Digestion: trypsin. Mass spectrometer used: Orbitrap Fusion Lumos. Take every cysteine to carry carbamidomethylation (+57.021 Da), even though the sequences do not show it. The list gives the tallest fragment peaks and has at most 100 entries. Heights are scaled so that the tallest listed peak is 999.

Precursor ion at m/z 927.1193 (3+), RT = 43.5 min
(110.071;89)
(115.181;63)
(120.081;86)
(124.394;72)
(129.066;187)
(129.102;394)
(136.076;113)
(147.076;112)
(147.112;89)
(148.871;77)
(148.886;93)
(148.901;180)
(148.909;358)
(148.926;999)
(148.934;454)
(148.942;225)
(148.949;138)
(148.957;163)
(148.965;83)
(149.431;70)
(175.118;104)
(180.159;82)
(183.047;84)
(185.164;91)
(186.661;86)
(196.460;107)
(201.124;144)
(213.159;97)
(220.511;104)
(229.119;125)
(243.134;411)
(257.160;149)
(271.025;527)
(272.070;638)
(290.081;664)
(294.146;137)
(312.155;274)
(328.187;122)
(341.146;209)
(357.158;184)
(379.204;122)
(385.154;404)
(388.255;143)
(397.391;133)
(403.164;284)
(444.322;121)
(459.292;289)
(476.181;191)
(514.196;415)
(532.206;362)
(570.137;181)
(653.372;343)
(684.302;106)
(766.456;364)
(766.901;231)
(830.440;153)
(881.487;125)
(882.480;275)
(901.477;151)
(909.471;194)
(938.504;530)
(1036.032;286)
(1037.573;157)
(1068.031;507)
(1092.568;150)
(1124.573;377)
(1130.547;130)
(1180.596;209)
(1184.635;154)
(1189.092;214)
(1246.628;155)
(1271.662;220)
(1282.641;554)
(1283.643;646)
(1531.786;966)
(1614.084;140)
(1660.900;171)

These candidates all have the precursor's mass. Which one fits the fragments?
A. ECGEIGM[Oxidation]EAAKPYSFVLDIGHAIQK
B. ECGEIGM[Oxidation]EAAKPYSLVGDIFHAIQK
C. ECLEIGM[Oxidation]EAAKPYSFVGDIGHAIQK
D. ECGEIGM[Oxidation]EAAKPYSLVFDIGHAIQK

C, sequence ECLEIGM[Oxidation]EAAKPYSFVGDIGHAIQK. Matching b and y ions: 7 for A, 4 for B, 19 for C and 7 for D.

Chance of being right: 99%
What each peak is: 110.071 (H immonium); 120.081 (F immonium); 129.102 (y1-18); 136.076 (Y immonium); 147.112 (y1); 201.124 (internal-DI-28); 229.119 (internal-DI); 243.134 (internal-LE); 257.160 (y2-18); 272.070 (b2-18); 290.081 (b2); 385.154 (b3-18); 388.255 (y3); 403.164 (b3); 459.292 (y4); 514.196 (b4-18); 532.206 (b4); 653.372 (y6); 684.302 (b6-18); 766.456 (y7); 830.440 (y15(2+)); 881.487 (y8); 901.477 (y17(2+)); 938.504 (y9); 1036.032 (y20-64(2+)); 1037.573 (y10); 1068.031 (y20(2+)); 1092.568 (y21-64(2+)); 1124.573 (y21(2+)); 1184.635 (y11); 1189.092 (y22(2+)); 1271.662 (y12); 1531.786 (y14)